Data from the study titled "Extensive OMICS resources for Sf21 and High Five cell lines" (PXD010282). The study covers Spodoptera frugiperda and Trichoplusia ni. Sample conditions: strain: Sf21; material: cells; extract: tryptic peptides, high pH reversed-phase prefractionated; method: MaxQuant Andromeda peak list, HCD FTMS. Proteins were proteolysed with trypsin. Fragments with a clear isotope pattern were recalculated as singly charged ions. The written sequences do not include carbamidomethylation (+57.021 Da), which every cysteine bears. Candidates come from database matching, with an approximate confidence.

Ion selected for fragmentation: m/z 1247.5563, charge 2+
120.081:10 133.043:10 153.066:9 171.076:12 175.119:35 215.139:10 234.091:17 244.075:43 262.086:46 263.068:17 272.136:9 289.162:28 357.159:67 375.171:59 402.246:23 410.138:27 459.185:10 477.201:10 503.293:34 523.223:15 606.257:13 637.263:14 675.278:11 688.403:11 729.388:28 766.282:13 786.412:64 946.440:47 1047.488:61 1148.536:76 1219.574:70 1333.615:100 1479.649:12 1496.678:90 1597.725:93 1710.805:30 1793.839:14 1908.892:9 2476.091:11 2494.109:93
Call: CTLFDM[Oxidation]LTYNATTCGPETLNR (very strong)
Mods: oxidation on M6 | Formula: C104H164N28O37S3 | Precursor error: +0.2 ppm | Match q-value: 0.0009 | Observed mass: 2493.098 Da | Order not shown by the fragments: C1-T2, F4-D5, P16-E17
Matched peaks: 1333.615: y12; 2494.109: parent; 1597.725: y14; 1496.678: y13; 1148.536: y10; 1219.574: y11; 357.159: b3-H2O; 786.412: y7; 1047.488: y9; 375.171: b3; 946.440: y8; 262.086: b2; 244.075: b2-H2O; 175.119: y1; 503.293: y4; 1710.805: y15; 729.388: y6; 289.162: y2; 410.138: int FDM[Oxidation]; 402.246: y3; 263.068: int DM[Oxidation]; 234.091: a2; 523.223: int LFDM[Oxidation]; 1793.839: y16-CH4SO; 637.263: b5; 766.282: b6-H2O; 1479.649: y13-NH3; 477.201: int DM[Oxidation]LT; 215.139: int TL; 120.081: imm(F); 133.043: a1; 272.136: y2-NH3